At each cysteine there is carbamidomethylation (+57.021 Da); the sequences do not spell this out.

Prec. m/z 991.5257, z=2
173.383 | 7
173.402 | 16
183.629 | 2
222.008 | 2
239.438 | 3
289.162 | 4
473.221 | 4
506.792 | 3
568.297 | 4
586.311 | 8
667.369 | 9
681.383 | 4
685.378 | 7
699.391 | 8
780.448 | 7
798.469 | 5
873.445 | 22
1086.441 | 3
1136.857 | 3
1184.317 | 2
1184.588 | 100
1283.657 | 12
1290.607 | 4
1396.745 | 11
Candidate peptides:
1. LEETILVPVDPSSVVDNR (0.90)
Modifications: none; Calculated monoisotopic mass: 1981.0368 Da; Backbone bonds with an ion: 6 of 17; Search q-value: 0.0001; Protein: ATP synthase gamma chain (atpG, A0A0D8FW94); Location: 181-198; Stretches of unproven order: L1-T4, P8-D10, P11-D16, N17-R18
Peak labels:
| m/z | ion |
|---|---|
| 289.16 | y2 |
| 473.22 | b4 |
| 568.30 | b5-H2O |
| 586.31 | b5 |
| 681.38 | b6-H2O |
| 699.39 | b6 |
| 780.45 | b7-H2O |
| 798.47 | b7 |
| 873.45 | y8 |
| 1184.59 | y11 |
| 1283.66 | y12 |
| 1396.75 | y13 |

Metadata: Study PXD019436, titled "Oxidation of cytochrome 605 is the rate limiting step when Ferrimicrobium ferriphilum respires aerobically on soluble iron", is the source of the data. The analysed material came from Ferrimicrobium acidiphilum DSM 19497. Proteins were cut into peptides with trypsin. For these measurements the instrument was Orbitrap Fusion and fragmentation was done by HCD.